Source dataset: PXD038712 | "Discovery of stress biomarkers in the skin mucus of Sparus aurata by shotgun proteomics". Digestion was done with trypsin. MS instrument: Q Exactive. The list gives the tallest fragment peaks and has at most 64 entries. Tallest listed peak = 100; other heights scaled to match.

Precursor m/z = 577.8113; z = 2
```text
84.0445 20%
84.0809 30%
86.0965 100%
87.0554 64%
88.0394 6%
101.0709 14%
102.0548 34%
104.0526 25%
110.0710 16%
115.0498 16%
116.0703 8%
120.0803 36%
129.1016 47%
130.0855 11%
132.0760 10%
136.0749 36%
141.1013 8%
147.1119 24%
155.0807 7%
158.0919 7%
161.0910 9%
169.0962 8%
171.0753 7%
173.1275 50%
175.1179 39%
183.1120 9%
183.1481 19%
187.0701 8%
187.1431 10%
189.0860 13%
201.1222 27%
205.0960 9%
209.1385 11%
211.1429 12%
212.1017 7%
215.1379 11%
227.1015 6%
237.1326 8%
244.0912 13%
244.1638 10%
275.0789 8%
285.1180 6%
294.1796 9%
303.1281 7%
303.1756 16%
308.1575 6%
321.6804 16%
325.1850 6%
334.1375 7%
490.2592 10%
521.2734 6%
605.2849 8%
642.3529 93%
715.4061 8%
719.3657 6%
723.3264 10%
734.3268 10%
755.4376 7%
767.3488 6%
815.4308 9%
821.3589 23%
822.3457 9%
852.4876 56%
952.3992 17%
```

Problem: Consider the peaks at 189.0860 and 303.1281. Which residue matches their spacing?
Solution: The two peaks differ by 114.0421; this matches asparagine (N), residue mass 114.0429.

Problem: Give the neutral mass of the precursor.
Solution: The m/z less the proton mass (1.00728), all multiplied by 2, is 1153.608 Da.

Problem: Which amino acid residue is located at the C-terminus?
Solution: Arginine [R].

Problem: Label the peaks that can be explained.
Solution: 84.0445 is imm(E-18), 86.0965 is imm(L/I), 87.0554 is imm(N), 101.0709 is imm(Q), 102.0548 is imm(E), 158.0919 is y1-17, 161.0910 is a2, 171.0753 is b2-18, 175.1179 is y1, 189.0860 is b2, 285.1180 is b3-18, 303.1281 is b3, 303.1756 is y2, 321.6804 is y5^2, 325.1850 is internal NPL, 642.3529 is y5, 755.4376 is y6, 852.4876 is y7

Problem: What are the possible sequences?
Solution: TSNPLPLEQR (99%)
Probable co-eluting peptide: SLMSEDVTDR (2+), giving 201.1222 is b2, 490.2592 is y4, 605.2849 is y5, 734.3268 is y6, 821.3589 is y7, 952.3992 is y8